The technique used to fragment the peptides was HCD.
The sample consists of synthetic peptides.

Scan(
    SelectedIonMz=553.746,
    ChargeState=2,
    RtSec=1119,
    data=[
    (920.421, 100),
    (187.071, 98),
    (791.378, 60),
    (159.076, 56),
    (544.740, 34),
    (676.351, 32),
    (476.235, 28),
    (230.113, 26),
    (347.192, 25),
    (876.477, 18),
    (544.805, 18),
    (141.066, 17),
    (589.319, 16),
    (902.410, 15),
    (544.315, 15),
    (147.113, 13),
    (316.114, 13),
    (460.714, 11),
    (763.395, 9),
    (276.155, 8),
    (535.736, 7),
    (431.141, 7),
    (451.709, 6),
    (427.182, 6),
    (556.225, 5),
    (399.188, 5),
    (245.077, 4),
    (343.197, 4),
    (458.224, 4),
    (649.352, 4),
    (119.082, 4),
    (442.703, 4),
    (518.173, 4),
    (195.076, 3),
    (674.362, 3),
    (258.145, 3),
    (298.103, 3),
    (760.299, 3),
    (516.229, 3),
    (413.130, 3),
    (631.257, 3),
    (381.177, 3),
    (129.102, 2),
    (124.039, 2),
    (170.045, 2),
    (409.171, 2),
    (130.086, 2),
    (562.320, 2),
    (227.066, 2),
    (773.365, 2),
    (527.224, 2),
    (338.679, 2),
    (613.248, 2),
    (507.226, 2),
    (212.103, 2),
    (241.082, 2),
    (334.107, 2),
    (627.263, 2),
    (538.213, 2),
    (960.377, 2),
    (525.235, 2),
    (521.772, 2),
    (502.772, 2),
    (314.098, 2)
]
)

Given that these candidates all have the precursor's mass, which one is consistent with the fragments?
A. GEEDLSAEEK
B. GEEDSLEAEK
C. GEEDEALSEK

Answer: B, GEEDSLEAEK.

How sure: secure, 99%
Peak identities:
  129.102 y1-H2O
  130.086 y1-NH3
  147.113 y1
  159.076 a2
  187.071 b2
  227.066 internal-ED-H2O
  245.077 internal-ED
  258.145 y2-H2O
  276.155 y2
  298.103 b3-H2O
  316.114 b3
  338.679 y6^2
  347.192 y3
  413.130 b4-H2O
  431.141 b4
  451.709 y8-H2O^2
  458.224 y4-H2O
  460.714 y8^2
  476.235 y4
  516.229 y9-H2O^2
  518.173 b5
  525.235 y9^2
  544.740 parent-H2O^2
  589.319 y5
  613.248 b6-H2O
  631.257 b6
  676.351 y6
  760.299 b7
  773.365 y7-H2O
  791.378 y7
  902.410 y8-H2O
  920.421 y8
  960.377 b9
Apparently also in the isolation window: TQLNSSSLQK (2+, m/z 553.30): b2 230.113, b3 343.197, y5 562.320, y6 649.352, y7 763.395, y8 876.477